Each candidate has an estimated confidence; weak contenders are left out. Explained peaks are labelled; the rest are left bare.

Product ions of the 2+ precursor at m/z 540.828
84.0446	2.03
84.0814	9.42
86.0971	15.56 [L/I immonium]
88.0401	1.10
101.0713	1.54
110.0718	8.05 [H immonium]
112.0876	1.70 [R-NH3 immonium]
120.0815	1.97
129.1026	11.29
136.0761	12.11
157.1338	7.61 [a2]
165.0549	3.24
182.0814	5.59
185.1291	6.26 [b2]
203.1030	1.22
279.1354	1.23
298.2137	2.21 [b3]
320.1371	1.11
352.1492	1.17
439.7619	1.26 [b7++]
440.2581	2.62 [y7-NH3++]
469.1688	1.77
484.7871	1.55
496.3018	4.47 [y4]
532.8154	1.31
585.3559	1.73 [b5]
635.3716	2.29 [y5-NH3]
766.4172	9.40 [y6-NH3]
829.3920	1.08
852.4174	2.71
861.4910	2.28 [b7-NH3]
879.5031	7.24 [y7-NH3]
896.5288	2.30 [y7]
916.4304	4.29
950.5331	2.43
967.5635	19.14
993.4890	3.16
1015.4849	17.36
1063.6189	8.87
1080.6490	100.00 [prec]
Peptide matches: {"ALLMRHRAL": 0.98}
PTMs: none
Chemical formula: C47H85N17O10S
Share of listed intensity explained: 60%
Bonds covered: 4 of 8
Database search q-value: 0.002
Order not shown by the fragments: A1-L2, M4-R5, H6-R7, A8-L9

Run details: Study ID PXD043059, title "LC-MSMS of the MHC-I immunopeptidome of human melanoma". organism=Homo sapiens. The sample: extract: MHC class I immunoprecipitated peptides. Prep note: protease digestion skipped. Mass spectrometer: orbitrap.